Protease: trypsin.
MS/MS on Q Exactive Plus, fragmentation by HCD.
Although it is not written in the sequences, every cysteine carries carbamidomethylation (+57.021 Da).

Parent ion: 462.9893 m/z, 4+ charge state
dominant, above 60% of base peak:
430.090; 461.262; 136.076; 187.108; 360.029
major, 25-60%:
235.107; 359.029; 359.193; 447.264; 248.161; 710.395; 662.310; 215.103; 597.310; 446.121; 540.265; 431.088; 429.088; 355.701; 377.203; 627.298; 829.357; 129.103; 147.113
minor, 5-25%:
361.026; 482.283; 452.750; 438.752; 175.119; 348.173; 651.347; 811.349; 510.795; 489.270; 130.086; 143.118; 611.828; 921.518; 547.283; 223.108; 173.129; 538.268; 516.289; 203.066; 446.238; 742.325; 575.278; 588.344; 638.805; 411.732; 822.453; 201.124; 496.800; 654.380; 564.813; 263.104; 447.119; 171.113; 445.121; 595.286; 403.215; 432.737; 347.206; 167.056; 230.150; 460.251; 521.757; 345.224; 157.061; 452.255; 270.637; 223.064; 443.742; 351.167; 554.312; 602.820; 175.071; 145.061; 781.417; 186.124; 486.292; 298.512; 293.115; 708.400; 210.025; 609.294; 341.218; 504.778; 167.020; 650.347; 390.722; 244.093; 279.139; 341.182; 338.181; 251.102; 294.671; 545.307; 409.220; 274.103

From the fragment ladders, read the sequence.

The precursor, m/z 462.9893 with charge state 4+, has neutral mass 1847.928 Da.

In the y series, reading runs from the C-terminus and begins at water plus a proton (19.018):
y1 147.113: +128.095 = K
y2 248.161: +101.048 = T
y3 377.203: +129.042 = E
y4 540.265: +163.062 = Y
y5 627.298: +87.033 = S
y6 742.325: +115.027 = D
y7 829.357: +87.032 = S
The last y ion falls 1019.58 short of MH+, which corresponds to a gap, not read here

b ladder, read from the N-terminal end, beginning with a proton (1.007):
b2 201.124: +200.117 = a gap consistent with L/I + S, or T + V
b3 338.181: +137.057 = H
b ion 708.400: +370.219 = a gap, not read here
b ion 822.453: +114.053 = N
b ion 921.518: +99.065 = V

Joining the ladders at b 921.518 and y 829.357: 99.07 = V

Combined: [gap 200.117]H[gap 370.219]NVVSDSYETK. These steps give only the mass of each gap.

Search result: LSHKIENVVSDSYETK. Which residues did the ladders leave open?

200.117 = LS (calculated 200.116)
370.219 = KIE (calculated 370.222)
Calculated mass 1847.927 Da; observed 1847.928 Da.

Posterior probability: 99%
Labelled peaks:
mz,ion
147.113,y1
248.161,y2
377.203,y3
540.265,y4
270.637,y4(2+)
627.298,y5
742.325,y6
829.357,y7
201.124,b2
338.181,b3
708.400,b6
822.453,b7
411.732,b7(2+)
921.518,b8
461.262,b8(2+)
510.795,b9(2+)
554.312,b10(2+)
611.828,b11(2+)
129.103,y1-H2O
130.086,y1-NH3
230.150,y2-H2O
359.193,y3-H2O
609.294,y5-H2O
811.349,y7-H2O
403.215,b7-NH3(2+)
452.255,b8-H2O(2+)
452.750,b8-NH3(2+)
545.307,b10-H2O(2+)
602.820,b11-H2O(2+)
173.129,a2
136.076,immonium Y